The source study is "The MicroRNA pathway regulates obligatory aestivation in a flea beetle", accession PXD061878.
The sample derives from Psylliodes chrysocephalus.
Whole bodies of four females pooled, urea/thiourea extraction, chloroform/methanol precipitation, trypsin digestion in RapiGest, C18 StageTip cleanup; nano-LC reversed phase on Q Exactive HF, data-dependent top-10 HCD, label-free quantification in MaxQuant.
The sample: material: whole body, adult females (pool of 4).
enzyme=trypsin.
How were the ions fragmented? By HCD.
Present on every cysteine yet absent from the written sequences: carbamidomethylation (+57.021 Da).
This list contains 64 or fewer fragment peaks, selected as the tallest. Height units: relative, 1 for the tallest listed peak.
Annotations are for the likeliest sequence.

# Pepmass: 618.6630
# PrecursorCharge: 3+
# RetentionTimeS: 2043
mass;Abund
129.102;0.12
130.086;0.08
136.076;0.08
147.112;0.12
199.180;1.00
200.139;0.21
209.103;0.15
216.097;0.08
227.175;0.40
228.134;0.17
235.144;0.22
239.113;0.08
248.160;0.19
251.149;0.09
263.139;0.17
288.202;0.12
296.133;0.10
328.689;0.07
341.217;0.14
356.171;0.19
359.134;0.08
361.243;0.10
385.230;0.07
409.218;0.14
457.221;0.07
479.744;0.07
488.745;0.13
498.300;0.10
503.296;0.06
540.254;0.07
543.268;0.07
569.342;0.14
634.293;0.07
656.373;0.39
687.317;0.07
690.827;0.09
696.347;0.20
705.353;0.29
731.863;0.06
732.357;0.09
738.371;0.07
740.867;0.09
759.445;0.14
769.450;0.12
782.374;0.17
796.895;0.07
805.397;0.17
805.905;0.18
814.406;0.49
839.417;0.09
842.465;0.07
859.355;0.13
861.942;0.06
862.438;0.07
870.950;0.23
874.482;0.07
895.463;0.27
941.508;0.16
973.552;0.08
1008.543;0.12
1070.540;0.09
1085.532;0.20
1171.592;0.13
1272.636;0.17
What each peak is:
- y1 +K, 147.112
- y2 +T, 248.160
- y3 +I, 361.243
- y4 +H, 498.300
- y5 +A, 569.342
- y6 +S, 656.373
- y6++, 328.689
- y7 +L, 769.450
- y7++, 385.230
- y9 +GD, 941.508
- y10 +E, 1070.540
- y11 +T, 1171.592
- y12 +T, 1272.636
- y13++ +H, 705.353
- y14++ +A, 740.867
- y15++ +F, 814.406
- y16++ +L, 870.950
- b2 +LL, 227.175
- b10, 1085.532
- b10++, 543.268
- y1-H2O, 129.102
- y1-NH3, 130.086
- y13-H2O++, 696.347
- y14-H2O++, 731.863
- y14-NH3++, 732.357
- y15-H2O++, 805.397
- y15-NH3++, 805.905
- y16-H2O++, 861.942
- y16-NH3++, 862.438
- b8-H2O, 895.463
- b14-H2O++, 738.371
- a2, 199.180
- internal AH, 209.103
- internal HT, 239.113
- internal HI, 251.149
- internal SAH, 296.133
- internal FAH, 356.171
- internal LSAH, 409.218
- internal FAHT, 457.221
Match: LLFAHTTEGDLSAHITK (prob. 0.99)
PTMs: none
Chemical formula: C83H132N22O26
Intensity explained: 71%
Cleavages seen: 15 of 16
Taxon: Psylliodes chrysocephalus